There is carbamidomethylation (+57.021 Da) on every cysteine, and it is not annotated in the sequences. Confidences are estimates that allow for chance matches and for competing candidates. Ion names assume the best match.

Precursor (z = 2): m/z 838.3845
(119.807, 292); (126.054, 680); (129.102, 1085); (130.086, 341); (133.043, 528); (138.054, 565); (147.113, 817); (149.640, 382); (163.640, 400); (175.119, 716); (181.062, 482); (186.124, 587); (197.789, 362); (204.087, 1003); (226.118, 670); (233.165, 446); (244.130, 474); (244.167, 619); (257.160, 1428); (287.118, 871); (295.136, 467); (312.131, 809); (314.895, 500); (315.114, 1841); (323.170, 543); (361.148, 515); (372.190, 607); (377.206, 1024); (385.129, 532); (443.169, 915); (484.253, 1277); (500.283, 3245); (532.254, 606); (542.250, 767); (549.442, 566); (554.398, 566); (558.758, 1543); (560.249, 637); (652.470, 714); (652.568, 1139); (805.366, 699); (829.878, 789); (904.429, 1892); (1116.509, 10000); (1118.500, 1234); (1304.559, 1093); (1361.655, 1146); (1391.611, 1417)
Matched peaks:
y_1	175.119
y_7	805.366
y_8	904.429
y_10	1116.509
y_10++	558.758
y_13	1391.611
b_5	372.190
b_7	560.249
a_7	532.254
internal GVS-H2O	226.118
internal GVS	244.130
immonium C(cam)	133.043
Proposed peptide: AGGVSGMPDVCSQTGPR
Certainty: probable, 90%
Modified residues: only the fixed ones
Calculated monoisotopic mass: 1674.7454 Da
Precursor mass error: +5.4 ppm
Share of listed intensity explained: 40%
Precursor neutral mass: 1674.754 Da
Order taken from the database: A1-V4, G6-M7, P8-D9, C11-P16

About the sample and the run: The sample is from Mus musculus. Whole mouse brain lysed in SDC, reduced/alkylated, trypsin digested, HLB-SPE cleanup; Easy-nLC 1000 with 7 cm C18-AQ column, 12 or 120 min gradients, Q Exactive positive mode, top-15 DDA HCD. The sample: material: brain tryptic digest; dose: 100 ng peptide injected. For digestion, trypsin was used. Which instrument and fragmentation? Q Exactive and HCD.